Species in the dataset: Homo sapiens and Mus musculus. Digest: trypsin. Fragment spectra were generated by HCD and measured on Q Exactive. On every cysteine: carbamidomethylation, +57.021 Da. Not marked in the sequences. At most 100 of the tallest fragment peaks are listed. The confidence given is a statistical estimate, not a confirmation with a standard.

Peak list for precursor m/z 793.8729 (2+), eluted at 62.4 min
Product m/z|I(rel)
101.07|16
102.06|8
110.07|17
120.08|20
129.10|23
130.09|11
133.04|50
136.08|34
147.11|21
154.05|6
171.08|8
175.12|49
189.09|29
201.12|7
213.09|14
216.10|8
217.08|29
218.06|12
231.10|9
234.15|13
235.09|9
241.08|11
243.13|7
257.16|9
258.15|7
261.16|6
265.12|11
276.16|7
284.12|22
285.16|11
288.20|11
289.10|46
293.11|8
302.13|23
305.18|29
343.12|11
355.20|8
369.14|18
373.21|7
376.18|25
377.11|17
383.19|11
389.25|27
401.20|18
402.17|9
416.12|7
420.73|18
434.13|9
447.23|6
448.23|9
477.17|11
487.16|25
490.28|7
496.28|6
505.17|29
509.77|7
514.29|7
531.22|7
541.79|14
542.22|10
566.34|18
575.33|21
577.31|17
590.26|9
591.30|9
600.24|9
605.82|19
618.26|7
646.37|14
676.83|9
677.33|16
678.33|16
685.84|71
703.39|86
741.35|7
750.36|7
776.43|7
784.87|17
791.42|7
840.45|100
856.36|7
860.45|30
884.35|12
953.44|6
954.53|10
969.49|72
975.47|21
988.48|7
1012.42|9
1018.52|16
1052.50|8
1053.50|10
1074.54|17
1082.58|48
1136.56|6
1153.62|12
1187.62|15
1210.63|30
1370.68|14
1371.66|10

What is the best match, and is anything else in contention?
{"SECGALEHGAWTLR": "almost certain, 99%"}

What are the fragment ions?
102.06: E immonium
110.07: H immonium
133.04: C(cam) immonium
175.12: y1
189.09: a2
217.08: b2
218.06: internal-CG
243.13: internal-LE
288.20: y2
289.10: internal-CGA
377.11: b3
389.25: y3
416.12: b4-H2O
420.73: y7^2+
434.13: b4
477.17: a5
487.16: b5-H2O
505.17: b5
541.79: y9^2+
575.33: y4
577.31: y10^2+
590.26: a6
600.24: b6-H2O
605.82: y11^2+
618.26: b6
646.37: y5
676.83: y12-H2O^2+
677.33: y12-NH3^2+
685.84: y12^2+
703.39: y6
741.35: y13-H2O^2+
750.36: y13^2+
784.87: precursor-H2O^2+
840.45: y7
856.36: a8
884.35: b8
969.49: y8
1012.42: b10
1082.58: y9
1153.62: y10
1210.63: y11
1370.68: y12